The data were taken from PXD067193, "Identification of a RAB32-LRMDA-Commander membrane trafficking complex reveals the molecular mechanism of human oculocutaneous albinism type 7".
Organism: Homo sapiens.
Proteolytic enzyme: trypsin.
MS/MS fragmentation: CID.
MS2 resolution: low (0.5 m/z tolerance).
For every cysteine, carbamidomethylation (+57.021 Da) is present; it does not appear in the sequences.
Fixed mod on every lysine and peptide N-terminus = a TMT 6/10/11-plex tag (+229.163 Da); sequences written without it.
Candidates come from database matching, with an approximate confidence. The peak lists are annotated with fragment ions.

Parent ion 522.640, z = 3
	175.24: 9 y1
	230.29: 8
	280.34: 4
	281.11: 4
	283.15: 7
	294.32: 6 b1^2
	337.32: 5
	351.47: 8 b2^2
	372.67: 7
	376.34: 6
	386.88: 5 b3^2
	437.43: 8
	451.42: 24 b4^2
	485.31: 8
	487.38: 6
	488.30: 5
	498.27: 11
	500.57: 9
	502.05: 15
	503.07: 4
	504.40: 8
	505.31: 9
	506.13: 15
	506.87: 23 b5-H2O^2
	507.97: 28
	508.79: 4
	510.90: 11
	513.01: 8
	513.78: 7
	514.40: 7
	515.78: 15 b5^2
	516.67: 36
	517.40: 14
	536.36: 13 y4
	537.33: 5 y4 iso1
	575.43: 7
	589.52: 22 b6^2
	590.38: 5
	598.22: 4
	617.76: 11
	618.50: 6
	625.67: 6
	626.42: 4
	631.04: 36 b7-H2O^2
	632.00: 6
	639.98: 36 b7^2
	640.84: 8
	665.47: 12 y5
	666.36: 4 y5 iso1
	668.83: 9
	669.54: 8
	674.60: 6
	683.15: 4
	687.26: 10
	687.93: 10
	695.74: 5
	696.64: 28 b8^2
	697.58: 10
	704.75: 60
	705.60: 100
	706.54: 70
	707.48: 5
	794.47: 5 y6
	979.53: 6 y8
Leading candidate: KNAEEFTLR [confident]
PTMs: only the fixed ones | Calculated mass: 1564.8979 Da | Backbone bonds with an ion: 8 of 8 | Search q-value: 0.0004 | Protein: Ubiquitin/ISG15-conjugating enzyme E2 L6 (UBE2L6, O14933) | Organism: Homo sapiens | Measured neutral mass: 1564.898 Da